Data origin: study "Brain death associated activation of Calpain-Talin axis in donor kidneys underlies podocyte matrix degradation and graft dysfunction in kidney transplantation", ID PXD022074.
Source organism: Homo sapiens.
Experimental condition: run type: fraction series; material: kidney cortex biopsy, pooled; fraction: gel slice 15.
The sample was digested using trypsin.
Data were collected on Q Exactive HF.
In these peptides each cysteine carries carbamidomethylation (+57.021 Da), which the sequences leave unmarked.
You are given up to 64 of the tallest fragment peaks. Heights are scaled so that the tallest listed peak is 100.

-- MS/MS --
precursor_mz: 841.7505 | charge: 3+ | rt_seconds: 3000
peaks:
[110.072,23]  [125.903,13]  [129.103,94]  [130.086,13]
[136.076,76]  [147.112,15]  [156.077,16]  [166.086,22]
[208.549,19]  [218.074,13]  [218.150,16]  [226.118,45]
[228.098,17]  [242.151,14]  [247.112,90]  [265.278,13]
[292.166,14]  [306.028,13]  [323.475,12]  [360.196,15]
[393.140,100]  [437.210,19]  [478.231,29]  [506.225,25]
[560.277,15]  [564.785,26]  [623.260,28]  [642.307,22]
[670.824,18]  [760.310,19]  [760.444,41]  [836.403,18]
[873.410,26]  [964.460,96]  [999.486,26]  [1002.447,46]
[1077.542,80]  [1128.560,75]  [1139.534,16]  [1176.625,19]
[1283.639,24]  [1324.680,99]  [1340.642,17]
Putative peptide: GTSYKYEVALAGPALELHNCMAK - good
Mods: only the fixed ones; Formula: C111H175N29O34S2; Monoisotopic mass: 2522.2298 Da; Matched intensity: 39%; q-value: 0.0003; Protein match: BRISC and BRCA1-A complex member 1 (BABAM1, Q9NWV8); Protein positions: 275-297; Order taken from the database: G1-A9, L10-A11, P13-L15, N19-M21
Assignments: y1-H2O = 129.103, immonium Y = 136.076, y8 = 1002.447, AGP internal = 226.118, y5 = 623.260, y7 = 873.410, b9 = 999.486, y11 = 1283.639, immonium H = 110.072, y11^2 = 642.307, y7^2 = 437.210, y6 = 760.310, y12^2 = 670.824, b3-H2O = 228.098, y12 = 1340.642, y2 = 218.150, y1 = 147.112, LAG internal = 242.151, y1-NH3 = 130.086
Probable co-eluting peptide: YDNIVIGAGFSGHGFK, 2+, precursor 841.42. Ions: b3 = 393.140, b4 = 506.225, y8 = 836.403, y10 = 964.460, y11 = 1077.542